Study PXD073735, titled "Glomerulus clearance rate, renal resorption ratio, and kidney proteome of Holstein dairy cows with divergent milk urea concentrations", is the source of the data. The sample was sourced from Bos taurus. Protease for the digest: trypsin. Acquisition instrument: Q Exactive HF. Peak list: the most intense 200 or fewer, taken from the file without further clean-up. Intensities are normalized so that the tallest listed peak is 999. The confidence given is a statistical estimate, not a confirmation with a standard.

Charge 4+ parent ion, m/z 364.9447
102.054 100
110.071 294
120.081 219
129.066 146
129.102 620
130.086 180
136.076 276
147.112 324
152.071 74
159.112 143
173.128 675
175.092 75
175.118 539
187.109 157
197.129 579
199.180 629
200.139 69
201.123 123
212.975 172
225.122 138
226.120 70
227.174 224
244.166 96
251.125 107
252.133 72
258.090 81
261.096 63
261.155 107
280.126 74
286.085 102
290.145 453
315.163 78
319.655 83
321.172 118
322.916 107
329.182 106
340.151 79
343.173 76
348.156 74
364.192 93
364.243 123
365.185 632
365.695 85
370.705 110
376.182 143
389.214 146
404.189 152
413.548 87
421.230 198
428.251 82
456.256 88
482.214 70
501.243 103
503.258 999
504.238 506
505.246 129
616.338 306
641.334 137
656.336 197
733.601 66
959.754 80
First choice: SIQC(+71.04)LTVHKN(+0.98)GGK 98%
Mods: propionamide on C4 and deamidation on N10; Theoretical neutral mass: 1455.7504 Da; Matched intensity: 27%; Protein's organism: Bos taurus; Neutral mass: 1455.750 Da; Residues whose order the peaks leave open: S1-I2, C4-L5, H8-K9
What each peak is: 110.071 is immonium H, 129.102 is y1-H2O, 130.086 is y1-NH3, 147.112 is y1, 173.128 is a2, 187.109 is y2-NH3, 201.123 is b2, 261.155 is y3, 321.172 is y6 2+, 329.182 is b3, 370.705 is y7 2+, 376.182 is y4, 421.230 is y8 2+, 641.334 is y6